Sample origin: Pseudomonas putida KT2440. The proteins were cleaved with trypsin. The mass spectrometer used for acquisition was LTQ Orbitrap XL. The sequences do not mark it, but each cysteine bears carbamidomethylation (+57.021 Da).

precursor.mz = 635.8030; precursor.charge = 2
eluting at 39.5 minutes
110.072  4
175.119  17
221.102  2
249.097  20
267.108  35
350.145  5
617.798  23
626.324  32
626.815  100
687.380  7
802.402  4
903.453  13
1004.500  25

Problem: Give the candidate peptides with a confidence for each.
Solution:
1. EHTTDAAELQR, probability 99%

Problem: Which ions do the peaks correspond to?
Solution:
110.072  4 [imm H]
175.119  17 [y1]
221.102  2 [?]
249.097  20 [b2-H2O]
267.108  35 [b2]
350.145  5 [b3-H2O]
617.798  23 [?]
626.324  32 [?]
626.815  100 [?]
687.380  7 [y6]
802.402  4 [y7]
903.453  13 [y8]
1004.500  25 [y9]

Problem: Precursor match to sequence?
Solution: The error is -2.7 ppm relative to the theoretical m/z of 635.8047.